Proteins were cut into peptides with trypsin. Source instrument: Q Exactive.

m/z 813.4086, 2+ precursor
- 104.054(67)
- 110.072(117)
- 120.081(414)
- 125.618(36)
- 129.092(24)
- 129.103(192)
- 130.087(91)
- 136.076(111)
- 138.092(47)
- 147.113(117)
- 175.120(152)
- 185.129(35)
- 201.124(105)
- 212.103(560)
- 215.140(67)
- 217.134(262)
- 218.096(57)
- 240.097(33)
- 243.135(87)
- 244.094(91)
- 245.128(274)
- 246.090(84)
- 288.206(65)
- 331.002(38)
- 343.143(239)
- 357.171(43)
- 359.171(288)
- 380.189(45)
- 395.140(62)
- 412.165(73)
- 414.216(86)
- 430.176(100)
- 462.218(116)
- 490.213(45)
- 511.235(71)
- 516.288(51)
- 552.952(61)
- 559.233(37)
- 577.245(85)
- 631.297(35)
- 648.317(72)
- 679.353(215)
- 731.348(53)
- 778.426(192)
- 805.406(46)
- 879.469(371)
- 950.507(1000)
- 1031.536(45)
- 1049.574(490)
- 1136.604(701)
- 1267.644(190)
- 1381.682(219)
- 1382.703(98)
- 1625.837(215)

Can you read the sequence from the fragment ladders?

The precursor appears at m/z 813.4086 with charge 2+; its neutral mass is 1624.803 Da.

Starting from water plus a proton (19.018), the y series reads from the C-terminus:
y1 175.120: +156.102 = R
y2 288.206: +113.086 = L/I
y4 516.288: +228.082 = possibly M + P, or N + N (order not shown)
y5 679.353: +163.065 = Y
y6 778.426: +99.073 = V
y7 879.469: +101.043 = T
y8 950.507: +71.038 = A
y9 1049.574: +99.067 = V
y10 1136.604: +87.030 = S
y11 1267.644: +131.040 = M
y12 1381.682: +114.038 = N
Last y -> MH+ (whole peptide): 244.13 = possibly F + P, or L/I + M (order not shown)

b series, reading in from the N-terminus, initial value a proton (1.007):
b2 245.128: +244.121 = possibly F + P, or L/I + M (order not shown)
b3 359.171: +114.043 = N
b4 490.213: +131.042 = M
b5 577.245: +87.032 = S

These singly charged ions give only part of the sequence: <244.121>NMSVATVY<228.082>LR. Each L may be isoleucine.

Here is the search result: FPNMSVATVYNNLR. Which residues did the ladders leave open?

244.121 Da is FP, whose residues add up to 244.121.
228.082 Da is NN, whose residues add up to 228.086.
Whole peptide: calculated 1624.803 Da, measured 1624.803.

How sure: 99%
Assignments: 104.054 M immonium, 120.081 F immonium, 136.076 Y immonium, 175.120 y1+, 201.124 int TV, 212.103 int PN, 217.134 a2+, 218.096 int NM-CO, 245.128 b2+, 246.090 int NM, 288.206 y2+, 343.143 int PNM, 359.171 b3+, 430.176 int PNMS, 462.218 a4+, 490.213 b4+, 516.288 y4+, 559.233 b5-H2O+, 577.245 b5+, 679.353 y5+, 778.426 y6+, 879.469 y7+, 950.507 y8+, 1049.574 y9+, 1136.604 y10+, 1267.644 y11+, 1381.682 y12+